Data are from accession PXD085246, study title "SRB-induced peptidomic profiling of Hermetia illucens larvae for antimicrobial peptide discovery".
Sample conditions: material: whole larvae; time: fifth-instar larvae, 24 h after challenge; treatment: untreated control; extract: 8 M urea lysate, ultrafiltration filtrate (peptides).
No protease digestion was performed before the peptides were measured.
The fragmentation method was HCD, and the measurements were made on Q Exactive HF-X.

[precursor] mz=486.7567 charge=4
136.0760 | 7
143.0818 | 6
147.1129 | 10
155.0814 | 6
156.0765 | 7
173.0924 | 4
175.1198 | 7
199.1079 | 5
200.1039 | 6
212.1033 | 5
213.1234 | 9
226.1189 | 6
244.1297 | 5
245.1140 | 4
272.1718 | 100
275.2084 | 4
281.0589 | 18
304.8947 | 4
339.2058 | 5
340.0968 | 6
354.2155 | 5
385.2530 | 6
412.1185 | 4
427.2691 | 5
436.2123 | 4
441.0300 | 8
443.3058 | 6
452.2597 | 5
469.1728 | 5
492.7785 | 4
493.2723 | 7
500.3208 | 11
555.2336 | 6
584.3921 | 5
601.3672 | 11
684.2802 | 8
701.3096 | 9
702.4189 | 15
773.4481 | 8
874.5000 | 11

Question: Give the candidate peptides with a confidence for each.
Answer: QAKEDEVAAQTATTGPAKK - 99%

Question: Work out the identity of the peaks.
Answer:
147.1129,y1
200.1039,b2
226.1189,int(GPA)
275.2084,y2
354.2155,int(GPAK)
436.2123,b8++
492.7785,y10-H2O++
493.2723,y10-NH3++
500.3208,y5
601.3672,y6
684.2802,b6-NH3
701.3096,b6
702.4189,y7
773.4481,y8
874.5000,y9

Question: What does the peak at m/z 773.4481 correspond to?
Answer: Peak m/z 773.4481 -> y8: the last 8 residues (ATTGPAKK), charge 1+.

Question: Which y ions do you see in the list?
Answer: y1, y2, y5, y6, y7, y8 and y9.

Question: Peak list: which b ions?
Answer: b2, b6 and b8.